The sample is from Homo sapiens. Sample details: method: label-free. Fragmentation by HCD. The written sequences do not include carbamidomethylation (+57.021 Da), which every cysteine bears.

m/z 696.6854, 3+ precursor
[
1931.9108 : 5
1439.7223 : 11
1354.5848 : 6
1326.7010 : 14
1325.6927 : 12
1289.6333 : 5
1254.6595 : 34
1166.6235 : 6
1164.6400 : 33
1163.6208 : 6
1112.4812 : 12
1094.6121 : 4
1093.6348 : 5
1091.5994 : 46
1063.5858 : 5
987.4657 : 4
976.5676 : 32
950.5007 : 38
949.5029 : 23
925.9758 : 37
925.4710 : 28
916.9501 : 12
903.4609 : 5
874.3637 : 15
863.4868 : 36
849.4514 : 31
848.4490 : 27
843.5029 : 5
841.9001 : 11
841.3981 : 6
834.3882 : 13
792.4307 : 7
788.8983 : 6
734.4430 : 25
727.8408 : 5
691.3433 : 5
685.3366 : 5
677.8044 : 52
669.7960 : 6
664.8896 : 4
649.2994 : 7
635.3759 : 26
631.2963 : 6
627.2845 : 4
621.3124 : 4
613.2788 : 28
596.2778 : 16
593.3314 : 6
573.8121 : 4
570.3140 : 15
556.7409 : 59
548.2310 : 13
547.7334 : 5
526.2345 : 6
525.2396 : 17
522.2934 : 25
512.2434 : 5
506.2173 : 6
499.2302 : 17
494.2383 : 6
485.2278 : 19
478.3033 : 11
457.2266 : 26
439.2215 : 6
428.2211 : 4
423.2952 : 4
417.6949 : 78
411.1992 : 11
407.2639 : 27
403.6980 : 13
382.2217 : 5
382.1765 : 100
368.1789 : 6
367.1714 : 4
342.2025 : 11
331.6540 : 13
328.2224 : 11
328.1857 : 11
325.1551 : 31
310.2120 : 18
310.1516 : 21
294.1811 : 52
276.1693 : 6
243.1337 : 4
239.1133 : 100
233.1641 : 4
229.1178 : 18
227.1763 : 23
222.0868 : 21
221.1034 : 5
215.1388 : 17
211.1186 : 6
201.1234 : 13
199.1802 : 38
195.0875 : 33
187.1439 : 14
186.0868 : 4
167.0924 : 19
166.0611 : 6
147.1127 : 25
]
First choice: THATTHNAYDLEVIDIFK
Confidence in the match: firm, 99%
Close rivals: n/a
Mods: none | Formula: C94H142N24O30 | Calculated monoisotopic mass: 2087.0324 Da | Precursor mass error: +1.0 ppm | Explained intensity: 66% | Source protein: Poly [ADP-ribose] polymerase 1 (PARP1, P09874) | Residues: 821-838 | Taxon: Homo sapiens
Assignments: 147.1127: y1, 186.0868: internal NA, 201.1234: internal DL-28, 211.1186: a2, 215.1388: internal LE-28, 221.1034: b2-18, 229.1178: internal DL, 239.1133: b2, 243.1337: internal LE, 276.1693: y2-18, 294.1811: y2, 310.1516: b3, 325.1551: b6(2+), 328.1857: internal VID, 342.2025: internal LEV, 382.1765: b7(2+), 407.2639: y3, 411.1992: b4, 417.6949: b8(2+), 457.2266: internal DLEV, 494.2383: b5-18, 499.2302: b9(2+), 512.2434: b5, 522.2934: y4, 547.7334: b10-18(2+), 548.2310: b10-17(2+), 556.7409: b10(2+), 613.2788: b11(2+), 621.3124: a6, 631.2963: b6-18, 635.3759: y5, 649.2994: b6, 677.8044: b12(2+), 734.4430: y6, 788.8983: y13(2+), 834.3882: b8, 841.3981: b15(2+), 841.9001: b15(2+) 13C, 863.4868: y7, 916.9501: y16-17(2+), 925.4710: y16(2+), 925.9758: y16(2+) 13C, 976.5676: y8, 1091.5994: y9, 1112.4812: b10, 1254.6595: y10, 1325.6927: y11, 1326.7010: y11 13C, 1354.5848: b12, 1439.7223: y12